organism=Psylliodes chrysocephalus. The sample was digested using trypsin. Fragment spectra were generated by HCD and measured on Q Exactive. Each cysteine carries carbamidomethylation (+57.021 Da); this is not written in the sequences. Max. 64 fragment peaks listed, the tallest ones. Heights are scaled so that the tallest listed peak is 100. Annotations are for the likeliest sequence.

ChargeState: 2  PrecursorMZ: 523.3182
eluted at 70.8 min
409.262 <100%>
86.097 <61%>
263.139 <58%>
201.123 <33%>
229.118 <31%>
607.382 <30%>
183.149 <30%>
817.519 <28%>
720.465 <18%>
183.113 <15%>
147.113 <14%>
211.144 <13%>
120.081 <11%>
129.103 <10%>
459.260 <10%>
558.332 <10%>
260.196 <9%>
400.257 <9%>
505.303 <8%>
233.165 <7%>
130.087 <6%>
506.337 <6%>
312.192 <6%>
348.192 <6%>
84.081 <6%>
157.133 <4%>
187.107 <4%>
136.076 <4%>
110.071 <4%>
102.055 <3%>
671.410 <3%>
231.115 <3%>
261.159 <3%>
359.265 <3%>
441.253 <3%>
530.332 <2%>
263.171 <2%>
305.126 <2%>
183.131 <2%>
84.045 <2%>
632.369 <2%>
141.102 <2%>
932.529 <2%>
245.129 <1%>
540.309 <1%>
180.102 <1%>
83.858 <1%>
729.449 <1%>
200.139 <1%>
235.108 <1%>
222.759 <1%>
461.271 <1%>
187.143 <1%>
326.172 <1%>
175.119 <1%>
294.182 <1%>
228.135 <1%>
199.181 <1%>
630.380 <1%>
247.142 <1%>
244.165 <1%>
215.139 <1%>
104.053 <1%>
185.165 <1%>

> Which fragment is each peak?
84.081	imm. K-NH3
86.097	imm. L/I
120.081	imm. F
129.103	y1-H2O
130.087	y1-NH3
147.113	y1
183.149	internal-PL-CO
187.143	internal-LT-CO
201.123	a2
211.144	internal-PL
215.139	internal-LT
229.118	b2
247.142	internal-FV
260.196	y2
294.182	internal-PLT-H2O
312.192	internal-PLT
326.172	b3
348.192	internal-TFV
359.265	y3
400.257	y7-H2O++
409.262	y7++
459.260	internal-PLTF
506.337	y4
558.332	internal-PLTFV
607.382	y5
671.410	internal-PLTFVL
720.465	y6
817.519	y7

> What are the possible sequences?
LDPLTFVLK (99%)

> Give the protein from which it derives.
Cytochrome P450 (PSYICH_LOCUS15186, A0A9P0DCB6), residues 477 to 485; the same sequence is also encoded elsewhere (other genes: 1).

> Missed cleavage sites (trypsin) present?
Count: 0.

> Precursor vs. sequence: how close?
Computed m/z 523.3182, giving -0.1 ppm error.

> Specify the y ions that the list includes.
y1, y2, y3, y4, y5, y6 and y7.